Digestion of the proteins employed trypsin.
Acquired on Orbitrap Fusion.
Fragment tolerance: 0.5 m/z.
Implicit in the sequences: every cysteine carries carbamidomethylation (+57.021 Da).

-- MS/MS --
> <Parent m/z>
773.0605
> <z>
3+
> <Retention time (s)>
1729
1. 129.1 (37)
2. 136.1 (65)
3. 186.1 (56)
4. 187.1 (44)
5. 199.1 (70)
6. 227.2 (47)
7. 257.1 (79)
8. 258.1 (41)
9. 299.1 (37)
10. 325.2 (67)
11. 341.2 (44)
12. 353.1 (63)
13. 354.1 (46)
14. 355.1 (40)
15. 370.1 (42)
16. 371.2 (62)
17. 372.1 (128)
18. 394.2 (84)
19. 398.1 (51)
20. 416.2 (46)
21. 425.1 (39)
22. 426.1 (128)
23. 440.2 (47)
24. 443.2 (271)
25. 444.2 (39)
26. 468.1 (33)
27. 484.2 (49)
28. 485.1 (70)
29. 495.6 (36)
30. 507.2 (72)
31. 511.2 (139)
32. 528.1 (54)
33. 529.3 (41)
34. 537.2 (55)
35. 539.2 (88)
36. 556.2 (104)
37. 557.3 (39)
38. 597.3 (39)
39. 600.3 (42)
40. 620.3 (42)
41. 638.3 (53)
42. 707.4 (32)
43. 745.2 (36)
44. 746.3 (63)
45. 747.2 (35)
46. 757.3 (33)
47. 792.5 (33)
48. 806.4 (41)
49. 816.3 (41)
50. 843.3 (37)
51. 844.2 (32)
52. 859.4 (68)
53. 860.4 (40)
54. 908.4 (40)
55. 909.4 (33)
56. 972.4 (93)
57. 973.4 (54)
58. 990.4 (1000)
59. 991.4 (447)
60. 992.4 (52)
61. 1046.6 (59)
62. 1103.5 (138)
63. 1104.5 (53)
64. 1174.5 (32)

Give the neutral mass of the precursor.
2316.160 Da; that is (m/z − 1.00728) times 3.

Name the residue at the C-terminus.
R (arginine).

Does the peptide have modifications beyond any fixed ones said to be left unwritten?
No, nothing to report.

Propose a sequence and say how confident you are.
{"SREELMLIANGMENEALLQR": "very high, 99%"}

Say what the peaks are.
y3 +LQR at 416.2; y5 +AL at 600.3; y9 at 1103.5; y16^2 at 908.4; b6 at 746.3; y3-H2O at 398.1; y4-H2O at 511.2; b4-H2O at 484.2; b4-NH3 at 485.1; b5-H2O at 597.3; y8 or b8 at 972.4; b6 13C at 747.2; y9 13C at 1104.5